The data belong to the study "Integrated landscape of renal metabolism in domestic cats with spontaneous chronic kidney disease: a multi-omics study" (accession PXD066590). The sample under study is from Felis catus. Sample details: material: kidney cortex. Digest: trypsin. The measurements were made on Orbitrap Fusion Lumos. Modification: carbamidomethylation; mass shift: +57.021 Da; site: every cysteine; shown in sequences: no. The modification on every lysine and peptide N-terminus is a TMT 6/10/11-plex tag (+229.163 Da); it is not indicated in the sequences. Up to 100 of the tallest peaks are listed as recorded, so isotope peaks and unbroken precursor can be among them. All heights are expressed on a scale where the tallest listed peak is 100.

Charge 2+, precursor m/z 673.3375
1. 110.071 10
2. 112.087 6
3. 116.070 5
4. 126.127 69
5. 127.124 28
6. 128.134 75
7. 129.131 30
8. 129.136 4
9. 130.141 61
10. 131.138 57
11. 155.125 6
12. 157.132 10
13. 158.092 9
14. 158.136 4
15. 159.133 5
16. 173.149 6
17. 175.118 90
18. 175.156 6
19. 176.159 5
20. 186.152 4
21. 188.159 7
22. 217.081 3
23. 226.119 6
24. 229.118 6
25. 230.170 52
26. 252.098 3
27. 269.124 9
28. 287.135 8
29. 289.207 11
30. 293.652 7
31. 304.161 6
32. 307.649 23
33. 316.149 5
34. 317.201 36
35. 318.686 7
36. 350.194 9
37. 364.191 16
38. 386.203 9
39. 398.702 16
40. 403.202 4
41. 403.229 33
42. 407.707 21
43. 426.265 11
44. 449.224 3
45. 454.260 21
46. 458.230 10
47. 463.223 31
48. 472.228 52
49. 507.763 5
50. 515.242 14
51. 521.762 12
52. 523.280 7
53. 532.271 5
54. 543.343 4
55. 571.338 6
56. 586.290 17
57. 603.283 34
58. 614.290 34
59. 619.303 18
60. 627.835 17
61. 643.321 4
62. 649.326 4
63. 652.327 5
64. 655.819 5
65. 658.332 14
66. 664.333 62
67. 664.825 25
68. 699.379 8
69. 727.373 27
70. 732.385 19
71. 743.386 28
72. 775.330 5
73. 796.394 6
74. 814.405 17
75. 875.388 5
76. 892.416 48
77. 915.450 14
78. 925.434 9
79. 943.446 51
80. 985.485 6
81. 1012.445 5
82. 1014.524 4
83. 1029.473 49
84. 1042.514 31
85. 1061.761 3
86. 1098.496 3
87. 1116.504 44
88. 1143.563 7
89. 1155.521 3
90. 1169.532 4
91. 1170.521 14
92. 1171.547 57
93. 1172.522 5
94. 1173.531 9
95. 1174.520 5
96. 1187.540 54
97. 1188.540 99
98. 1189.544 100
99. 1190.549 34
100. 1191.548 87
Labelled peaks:
ion	m/z
y1	175.118
y2	304.161
y3	403.229
y4	532.271
y5	619.303
y6	732.385
y7	892.416
y8	1029.473
y8^2+	515.242
b1	317.201
b2	454.260
b3	614.290
b4	727.373
b4^2+	364.191
b5	814.405
b5^2+	407.707
b6	943.446
b6^2+	472.228
b7	1042.514
b7^2+	521.762
y1-NH3	158.092
y2-NH3	287.135
y3-NH3	386.203
y7-NH3	875.388
y8-NH3	1012.445
b5-H2O	796.394
b5-H2O^2+	398.702
b6-H2O	925.434
b6-H2O^2+	463.223
a1	289.207
a2	426.265
a4	699.379
a6	915.450
a7	1014.524
precursor-H2O^2+	664.333
precursor-NH3^2+	664.825
SE internal	217.081
EV internal	229.118
SEV internal	316.149
immonium H	110.071
immonium R-NH3	112.087
intact tag	230.170
tag reporter	126.127
tag reporter	127.124
tag reporter	128.134
tag reporter	129.131
tag reporter	129.136
tag reporter	130.141
tag reporter	131.138
Sequence: SHCISEVER (confident)
Elemental formula: C52[13C]4H93N16[15N]O19S; Calculated mass: 1344.6659 Da; Mass error: -4.0 ppm; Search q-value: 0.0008; Protein match: Albumin (ALB, P49064); Position in protein: 311-319; Taxon: Felis catus; Measured neutral mass: 1344.660 Da; Residues the ladder does not order: none